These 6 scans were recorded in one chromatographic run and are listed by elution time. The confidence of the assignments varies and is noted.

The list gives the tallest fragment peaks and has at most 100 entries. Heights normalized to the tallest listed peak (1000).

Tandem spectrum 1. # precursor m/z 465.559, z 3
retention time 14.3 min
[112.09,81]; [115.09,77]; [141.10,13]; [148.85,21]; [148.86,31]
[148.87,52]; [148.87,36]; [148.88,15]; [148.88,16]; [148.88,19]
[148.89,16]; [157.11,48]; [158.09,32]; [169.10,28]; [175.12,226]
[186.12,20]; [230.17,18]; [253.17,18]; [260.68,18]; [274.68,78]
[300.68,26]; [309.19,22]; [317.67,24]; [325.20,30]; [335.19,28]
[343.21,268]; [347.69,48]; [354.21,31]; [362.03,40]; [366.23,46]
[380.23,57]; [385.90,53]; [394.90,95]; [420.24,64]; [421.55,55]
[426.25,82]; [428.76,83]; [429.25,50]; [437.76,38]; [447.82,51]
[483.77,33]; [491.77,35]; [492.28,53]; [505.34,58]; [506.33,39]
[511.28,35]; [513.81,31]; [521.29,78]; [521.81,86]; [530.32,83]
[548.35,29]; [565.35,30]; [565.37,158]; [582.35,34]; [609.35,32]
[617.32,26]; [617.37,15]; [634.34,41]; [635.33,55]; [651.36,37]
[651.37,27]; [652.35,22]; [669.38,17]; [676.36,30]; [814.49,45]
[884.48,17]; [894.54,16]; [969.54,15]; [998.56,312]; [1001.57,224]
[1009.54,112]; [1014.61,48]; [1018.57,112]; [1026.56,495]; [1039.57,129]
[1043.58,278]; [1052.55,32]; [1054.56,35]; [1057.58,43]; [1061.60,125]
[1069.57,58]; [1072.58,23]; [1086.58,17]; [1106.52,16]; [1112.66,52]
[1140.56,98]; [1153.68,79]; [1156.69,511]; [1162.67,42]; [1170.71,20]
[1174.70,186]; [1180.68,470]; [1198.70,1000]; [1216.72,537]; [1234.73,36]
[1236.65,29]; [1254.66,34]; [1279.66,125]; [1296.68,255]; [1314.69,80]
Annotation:
m/z 175.12: y_1
m/z 343.21: y_3
m/z 548.35: b_2
m/z 274.68: b_2 2+
m/z 157.11: y_1-H2O
m/z 158.09: y_1-NH3
m/z 325.20: y_3-H2O
m/z 426.25: y_4-H3PO4
m/z 582.35: y_5-H3PO4
m/z 617.37: b_3-H3PO4
m/z 309.19: b_3-H3PO4 2+
m/z 112.09: immonium R-NH3
Hits:
  (+304.21)-SRS(+79.97)RT(+79.97)PAR (possible)
  (+304.21)-S(+79.97)RSRT(+79.97)PAR (possible)

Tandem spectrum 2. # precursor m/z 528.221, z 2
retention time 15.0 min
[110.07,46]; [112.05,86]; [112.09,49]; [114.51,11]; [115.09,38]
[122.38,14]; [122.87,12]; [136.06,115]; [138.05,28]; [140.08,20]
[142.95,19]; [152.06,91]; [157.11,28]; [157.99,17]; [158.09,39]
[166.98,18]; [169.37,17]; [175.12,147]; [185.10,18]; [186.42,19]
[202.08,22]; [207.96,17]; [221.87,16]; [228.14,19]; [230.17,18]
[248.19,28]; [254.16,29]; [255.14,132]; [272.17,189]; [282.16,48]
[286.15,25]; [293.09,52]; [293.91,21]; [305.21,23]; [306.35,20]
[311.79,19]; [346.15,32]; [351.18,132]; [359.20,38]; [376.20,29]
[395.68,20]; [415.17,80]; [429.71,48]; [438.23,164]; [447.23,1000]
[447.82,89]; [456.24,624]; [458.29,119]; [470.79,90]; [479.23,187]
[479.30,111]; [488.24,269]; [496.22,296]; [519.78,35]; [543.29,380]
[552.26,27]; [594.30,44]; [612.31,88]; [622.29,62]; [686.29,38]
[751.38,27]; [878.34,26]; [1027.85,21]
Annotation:
m/z 175.12: y_1
m/z 272.17: y_2
m/z 359.20: y_3
m/z 543.29: y_5
m/z 346.15: b_2
m/z 157.11: y_1-H2O
m/z 158.09: y_1-NH3
m/z 254.16: y_2-H2O
m/z 255.14: y_2-NH3
m/z 612.31: y_6-H3PO4
m/z 282.16: b_2-CH4SO
m/z 415.17: b_3-H3PO4
m/z 686.29: b_6-H3PO4
m/z 479.23: parent-H3PO4 2+
m/z 496.22: parent-CH4SO 2+
m/z 112.09: immonium R-NH3
Hits:
  (+42.01)-M(+15.99)RS(+79.97)PSSPR (confident)
Formula: C38H67N14O17PS
Explained intensity: 32%

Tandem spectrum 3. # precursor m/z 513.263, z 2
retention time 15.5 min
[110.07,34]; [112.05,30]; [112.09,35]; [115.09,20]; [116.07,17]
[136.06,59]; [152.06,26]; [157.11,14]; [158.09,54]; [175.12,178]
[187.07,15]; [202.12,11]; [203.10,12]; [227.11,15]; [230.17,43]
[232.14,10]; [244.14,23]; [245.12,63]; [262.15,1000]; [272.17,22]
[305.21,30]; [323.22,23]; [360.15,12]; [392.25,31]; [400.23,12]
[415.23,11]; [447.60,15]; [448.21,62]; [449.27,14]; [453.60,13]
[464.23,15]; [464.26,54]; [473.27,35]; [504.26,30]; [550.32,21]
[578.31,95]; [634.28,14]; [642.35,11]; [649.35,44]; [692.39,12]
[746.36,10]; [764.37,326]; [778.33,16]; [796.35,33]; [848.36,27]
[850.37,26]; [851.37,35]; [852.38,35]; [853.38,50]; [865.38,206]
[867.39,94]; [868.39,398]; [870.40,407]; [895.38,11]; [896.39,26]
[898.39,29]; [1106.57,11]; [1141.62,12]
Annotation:
m/z 175.12: y_1
m/z 262.15: y_2
m/z 448.21: y_4
m/z 634.28: y_6
m/z 392.25: b_1
m/z 449.27: b_2
m/z 578.31: b_3
m/z 649.35: b_4
m/z 764.37: b_5
m/z 157.11: y_1-H2O
m/z 158.09: y_1-NH3
m/z 244.14: y_2-H2O
m/z 245.12: y_2-NH3
m/z 360.15: y_3-NH3
m/z 746.36: b_5-H2O
m/z 550.32: a_3
m/z 504.26: parent-H2O 2+
m/z 187.07: internal GE
m/z 112.09: immonium R-NH3
m/z 305.21: whole tag
Hits:
  (+304.21)-SGEADSR (confident)
Formula: C34[13C]7H69N11[15N]2O17
Explained intensity: 52%

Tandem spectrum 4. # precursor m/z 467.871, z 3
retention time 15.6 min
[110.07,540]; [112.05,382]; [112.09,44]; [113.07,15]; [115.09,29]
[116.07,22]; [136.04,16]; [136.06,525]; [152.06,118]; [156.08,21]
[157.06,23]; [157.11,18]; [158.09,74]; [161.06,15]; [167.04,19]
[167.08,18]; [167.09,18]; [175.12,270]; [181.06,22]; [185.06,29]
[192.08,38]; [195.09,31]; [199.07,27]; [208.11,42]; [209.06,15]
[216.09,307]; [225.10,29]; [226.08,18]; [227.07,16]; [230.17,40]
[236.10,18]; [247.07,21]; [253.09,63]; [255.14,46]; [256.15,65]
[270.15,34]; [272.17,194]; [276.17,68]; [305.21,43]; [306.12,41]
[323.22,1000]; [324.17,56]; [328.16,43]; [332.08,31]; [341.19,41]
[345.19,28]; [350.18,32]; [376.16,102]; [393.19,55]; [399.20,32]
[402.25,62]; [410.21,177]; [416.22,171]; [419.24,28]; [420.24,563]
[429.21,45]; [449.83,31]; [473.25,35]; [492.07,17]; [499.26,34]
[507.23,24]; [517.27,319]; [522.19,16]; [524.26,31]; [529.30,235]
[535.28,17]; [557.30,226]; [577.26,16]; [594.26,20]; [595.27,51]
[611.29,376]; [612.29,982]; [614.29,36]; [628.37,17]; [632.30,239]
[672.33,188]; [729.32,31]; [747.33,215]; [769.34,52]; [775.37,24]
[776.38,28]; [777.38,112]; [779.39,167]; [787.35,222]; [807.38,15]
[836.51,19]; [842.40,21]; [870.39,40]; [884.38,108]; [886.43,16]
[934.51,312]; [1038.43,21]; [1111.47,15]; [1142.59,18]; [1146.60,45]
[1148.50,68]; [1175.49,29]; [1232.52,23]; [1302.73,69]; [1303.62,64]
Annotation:
m/z 175.12: y_1
m/z 276.17: y_2
m/z 420.24: b_1
m/z 557.30: b_2
m/z 672.33: b_3
m/z 787.35: b_4
m/z 157.11: y_1-H2O
m/z 158.09: y_1-NH3
m/z 345.19: y_3-H3PO4
m/z 416.22: y_4-H3PO4
m/z 517.27: y_5-H3PO4
m/z 632.30: y_6-H3PO4
m/z 747.33: y_7-H3PO4
m/z 884.38: y_8-H3PO4
m/z 270.15: b_2-H2O 2+
m/z 769.34: b_4-H2O
m/z 870.39: b_5-H2O
m/z 529.30: a_2
m/z 110.07: immonium H
m/z 112.09: immonium R-NH3
m/z 305.21: whole tag
Hits:
  (+304.21)-DHDDTAS(+79.97)TR (probable)
Formula: C46[13C]7H86N15[15N]2O25P
Explained intensity: 35%

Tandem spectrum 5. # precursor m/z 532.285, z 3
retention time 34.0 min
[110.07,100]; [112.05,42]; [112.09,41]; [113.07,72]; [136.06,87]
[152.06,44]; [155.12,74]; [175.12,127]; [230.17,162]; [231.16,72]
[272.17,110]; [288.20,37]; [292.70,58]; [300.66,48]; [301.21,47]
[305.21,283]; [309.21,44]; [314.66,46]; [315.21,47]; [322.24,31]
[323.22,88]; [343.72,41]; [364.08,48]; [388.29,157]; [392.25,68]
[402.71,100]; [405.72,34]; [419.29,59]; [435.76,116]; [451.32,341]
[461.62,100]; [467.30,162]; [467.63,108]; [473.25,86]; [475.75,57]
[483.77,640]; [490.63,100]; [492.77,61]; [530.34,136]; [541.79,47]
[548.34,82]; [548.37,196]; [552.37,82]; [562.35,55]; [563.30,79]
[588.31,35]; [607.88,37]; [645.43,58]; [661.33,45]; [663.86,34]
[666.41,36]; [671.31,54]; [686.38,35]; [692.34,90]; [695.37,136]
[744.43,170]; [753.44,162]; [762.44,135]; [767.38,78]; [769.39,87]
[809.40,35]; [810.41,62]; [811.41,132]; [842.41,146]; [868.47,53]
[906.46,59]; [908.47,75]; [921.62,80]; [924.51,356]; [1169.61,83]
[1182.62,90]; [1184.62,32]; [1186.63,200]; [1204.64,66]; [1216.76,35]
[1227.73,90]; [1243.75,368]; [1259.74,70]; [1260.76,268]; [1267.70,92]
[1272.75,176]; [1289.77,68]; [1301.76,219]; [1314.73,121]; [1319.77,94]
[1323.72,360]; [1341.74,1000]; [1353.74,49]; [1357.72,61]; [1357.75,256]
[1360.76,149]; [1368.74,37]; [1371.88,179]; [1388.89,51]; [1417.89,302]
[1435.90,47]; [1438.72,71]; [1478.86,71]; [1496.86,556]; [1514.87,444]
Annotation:
m/z 451.32: y_1
m/z 552.37: y_2
m/z 666.41: y_3
m/z 753.44: y_4
m/z 868.47: y_5
m/z 231.16: b_1 2+
m/z 314.66: b_2 2+
m/z 842.41: b_4
m/z 530.34: b_2-H3PO4
m/z 315.21: b_3-H3PO4 2+
m/z 744.43: b_4-H3PO4
m/z 112.09: immonium R-NH3
m/z 305.21: whole tag
Hits:
  (+304.21)-RS(+79.97)VDSNTK(+304.21) (probable)
Formula: C51[13C]14H114N15[15N]4O24P
Explained intensity: 13%

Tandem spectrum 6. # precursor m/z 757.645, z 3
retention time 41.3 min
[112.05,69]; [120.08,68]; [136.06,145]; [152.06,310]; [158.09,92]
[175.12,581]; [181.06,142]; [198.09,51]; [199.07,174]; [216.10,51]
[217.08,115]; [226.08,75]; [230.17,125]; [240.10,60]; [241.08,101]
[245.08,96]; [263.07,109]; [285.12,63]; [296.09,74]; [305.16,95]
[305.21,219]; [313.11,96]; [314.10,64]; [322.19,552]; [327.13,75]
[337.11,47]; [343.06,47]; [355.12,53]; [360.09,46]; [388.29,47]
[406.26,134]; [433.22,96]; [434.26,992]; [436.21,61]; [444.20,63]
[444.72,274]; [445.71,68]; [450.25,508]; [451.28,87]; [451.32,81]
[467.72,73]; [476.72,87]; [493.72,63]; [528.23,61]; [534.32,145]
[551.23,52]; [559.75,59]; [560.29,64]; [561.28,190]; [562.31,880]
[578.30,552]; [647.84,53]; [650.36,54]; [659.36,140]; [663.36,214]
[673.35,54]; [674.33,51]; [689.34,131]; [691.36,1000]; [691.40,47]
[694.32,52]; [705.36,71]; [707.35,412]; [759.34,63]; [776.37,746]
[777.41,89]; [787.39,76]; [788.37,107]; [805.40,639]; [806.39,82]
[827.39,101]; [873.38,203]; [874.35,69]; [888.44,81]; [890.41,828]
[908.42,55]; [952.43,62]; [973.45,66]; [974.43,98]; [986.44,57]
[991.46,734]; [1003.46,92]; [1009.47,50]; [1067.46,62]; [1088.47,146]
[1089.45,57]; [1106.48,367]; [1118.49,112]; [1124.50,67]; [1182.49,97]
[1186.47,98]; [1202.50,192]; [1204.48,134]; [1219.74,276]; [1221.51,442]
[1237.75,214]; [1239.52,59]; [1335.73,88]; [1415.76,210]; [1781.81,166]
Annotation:
m/z 175.12: y_1
m/z 322.19: y_2
m/z 450.25: y_3
m/z 578.30: y_4
m/z 707.35: y_5
m/z 874.35: y_6
m/z 434.26: b_1
m/z 562.31: b_2
m/z 691.36: b_3
m/z 805.40: b_4
m/z 952.43: b_5
m/z 1067.46: b_6
m/z 1182.49: b_7
m/z 158.09: y_1-NH3
m/z 305.16: y_2-NH3
m/z 433.22: y_3-NH3
m/z 560.29: y_4-H2O
m/z 561.28: y_4-NH3
m/z 689.34: y_5-H2O
m/z 776.37: y_6-H3PO4
m/z 890.41: y_7-H3PO4
m/z 445.71: y_7-H3PO4 2+
m/z 991.46: y_8-H3PO4
m/z 1106.48: y_9-H3PO4
m/z 1221.51: y_10-H3PO4
m/z 673.35: b_3-H2O
m/z 674.33: b_3-NH3
m/z 787.39: b_4-H2O
m/z 788.37: b_4-NH3
m/z 888.44: b_5-CH4SO
m/z 1003.46: b_6-CH4SO
m/z 1118.49: b_7-CH4SO
m/z 406.26: a_1
m/z 534.32: a_2
m/z 663.36: a_3
m/z 777.41: a_4
m/z 198.09: internal TN-H2O
m/z 199.07: internal DT-H2O
m/z 216.10: internal TN
m/z 217.08: internal DT
m/z 263.07: internal M(+15.99)D
m/z 120.08: immonium F
m/z 305.21: whole tag
Hits:
  (+304.21)-EQENM(+15.99)DDTNS(+79.97)EQQFR (confident)
Formula: C81[13C]7H137N24[15N]2O40PS
Explained intensity: 69%

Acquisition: Origin (species): Mus musculus. Enzyme used for proteolysis: trypsin. Instrument | Orbitrap Fusion Lumos.